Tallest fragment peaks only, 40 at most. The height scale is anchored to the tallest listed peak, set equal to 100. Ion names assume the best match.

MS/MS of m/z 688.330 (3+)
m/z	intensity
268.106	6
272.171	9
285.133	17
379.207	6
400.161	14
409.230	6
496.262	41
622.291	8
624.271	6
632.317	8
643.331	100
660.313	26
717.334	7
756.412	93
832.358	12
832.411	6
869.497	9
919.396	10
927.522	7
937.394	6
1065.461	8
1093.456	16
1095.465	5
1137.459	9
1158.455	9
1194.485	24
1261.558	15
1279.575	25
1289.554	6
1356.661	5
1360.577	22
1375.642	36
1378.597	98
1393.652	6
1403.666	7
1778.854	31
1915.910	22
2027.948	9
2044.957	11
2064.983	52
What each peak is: y2 = 272.17 | y3 = 409.23 | y4 = 496.26 | y5 = 643.33 | y6 = 756.41 | y7 = 869.50 | y12 = 1403.67 | y14^2+ = 832.41 | y15 = 1778.85 | y16 = 1915.91 | b2 = 285.13 | b3 = 400.16 | b5 = 660.31 | b6 = 717.33 | b7 = 832.36 | b8 = 919.40 | b9 = 1137.46 | b10 = 1194.49 | b11-H2O = 1289.55 | a5 = 632.32
Plausible peptides:
1) FHDFLGDSW[Dioxidation]GILFSHPR (90%)
Formula: C97H131N25O26
Calculated mass: 2061.9697 Da
Matched intensity: 56%
Source protein: Peroxiredoxin-6 (PRDX6, P30041)
Location: 25-41
Protein's organism: Homo sapiens
Neutral mass: 2061.968 Da

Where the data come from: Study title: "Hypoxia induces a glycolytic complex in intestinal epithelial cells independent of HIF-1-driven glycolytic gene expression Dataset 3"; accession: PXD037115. The analysed material came from Homo sapiens. Conditions of this sample: strain: Caco-2; material: cells. Digestion was done with trypsin. Acquisition was done on Q Exactive. Processing: isotope clusters collapsed and converted to charge 1; other peaks left as measured.